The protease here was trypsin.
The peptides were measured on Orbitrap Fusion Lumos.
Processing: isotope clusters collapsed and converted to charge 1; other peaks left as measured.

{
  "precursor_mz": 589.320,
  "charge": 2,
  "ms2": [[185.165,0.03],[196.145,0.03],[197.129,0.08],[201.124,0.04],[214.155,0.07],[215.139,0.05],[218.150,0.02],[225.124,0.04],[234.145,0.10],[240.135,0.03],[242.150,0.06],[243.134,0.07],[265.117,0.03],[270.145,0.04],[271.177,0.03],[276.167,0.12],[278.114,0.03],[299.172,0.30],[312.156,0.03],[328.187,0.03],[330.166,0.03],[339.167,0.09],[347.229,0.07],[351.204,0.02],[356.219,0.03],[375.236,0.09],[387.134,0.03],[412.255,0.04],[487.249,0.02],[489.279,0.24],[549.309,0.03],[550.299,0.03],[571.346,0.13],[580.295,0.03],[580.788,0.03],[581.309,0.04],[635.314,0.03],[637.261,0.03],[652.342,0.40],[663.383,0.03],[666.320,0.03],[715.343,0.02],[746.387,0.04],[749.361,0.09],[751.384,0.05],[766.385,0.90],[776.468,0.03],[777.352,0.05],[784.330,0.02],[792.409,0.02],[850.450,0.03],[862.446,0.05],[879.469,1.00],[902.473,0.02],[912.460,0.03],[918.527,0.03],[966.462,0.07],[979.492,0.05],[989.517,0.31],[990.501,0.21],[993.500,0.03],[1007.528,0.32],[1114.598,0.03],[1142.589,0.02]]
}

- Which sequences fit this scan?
  GLQLNYNVTR
Match confidence: 99%

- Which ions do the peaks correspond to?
  m/z 879.469: y7
m/z 766.385: y6
m/z 652.342: y5
m/z 1007.528: y8
m/z 989.517: y8-H2O
m/z 299.172: b3
m/z 489.279: y4
m/z 990.501: y8-NH3
m/z 276.167: y2
m/z 375.236: y3
m/z 749.361: y6-NH3
m/z 214.155: internal LQ-CO
m/z 242.150: internal LQ
m/z 862.446: y7-NH3
m/z 412.255: b4
m/z 201.124: internal VT
m/z 271.177: a3
m/z 278.114: internal NY
m/z 635.314: y5-NH3
m/z 902.473: b8

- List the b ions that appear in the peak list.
  b3, b4 and b8.

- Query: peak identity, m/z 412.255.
  It is b4 at m/z 412.255: the first 4 residues (GLQL), charge 1+.

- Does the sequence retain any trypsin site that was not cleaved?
  No.